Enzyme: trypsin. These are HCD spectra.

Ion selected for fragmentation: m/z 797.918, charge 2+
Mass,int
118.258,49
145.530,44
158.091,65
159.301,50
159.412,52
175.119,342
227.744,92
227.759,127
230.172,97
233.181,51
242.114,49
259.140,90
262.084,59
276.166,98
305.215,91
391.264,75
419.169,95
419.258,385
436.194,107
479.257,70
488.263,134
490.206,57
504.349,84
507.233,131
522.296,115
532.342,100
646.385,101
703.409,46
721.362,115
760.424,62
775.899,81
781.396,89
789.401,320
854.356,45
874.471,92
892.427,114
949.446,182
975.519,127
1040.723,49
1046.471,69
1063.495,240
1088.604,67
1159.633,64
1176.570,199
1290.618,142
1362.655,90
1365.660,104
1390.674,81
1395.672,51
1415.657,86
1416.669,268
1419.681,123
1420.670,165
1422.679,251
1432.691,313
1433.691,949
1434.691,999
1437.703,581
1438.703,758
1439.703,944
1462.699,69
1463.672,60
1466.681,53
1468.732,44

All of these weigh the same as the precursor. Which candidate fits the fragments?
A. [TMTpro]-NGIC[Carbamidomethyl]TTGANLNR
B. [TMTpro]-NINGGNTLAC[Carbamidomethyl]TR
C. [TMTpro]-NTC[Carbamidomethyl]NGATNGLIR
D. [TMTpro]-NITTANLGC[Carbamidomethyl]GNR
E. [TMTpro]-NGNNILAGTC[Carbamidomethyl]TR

Pick B, [TMTpro]-NINGGNTLAC[Carbamidomethyl]TR. In terms of matched b and y ions, the counts are 3 for A, 18 for B, 3 for C, 5 for D and 6 for E.

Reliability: 0.99
Ions assigned: 158.091 -> y1-NH3, 175.119 -> y1, 259.140 -> y2-NH3, 276.166 -> y2, 305.215 -> intact tag, 391.264 -> a1, 419.169 -> y3-NH3, 419.258 -> b1, 436.194 -> y3, 490.206 -> y4-NH3, 504.349 -> a2, 507.233 -> y4, 532.342 -> b2, 646.385 -> b3, 703.409 -> b4, 721.362 -> y6, 760.424 -> b5, 789.401 -> p-NH3++, 874.471 -> b6, 892.427 -> y8, 949.446 -> y9, 975.519 -> b7, 1046.471 -> y10-NH3, 1063.495 -> y10, 1088.604 -> b8, 1159.633 -> b9, 1176.570 -> y11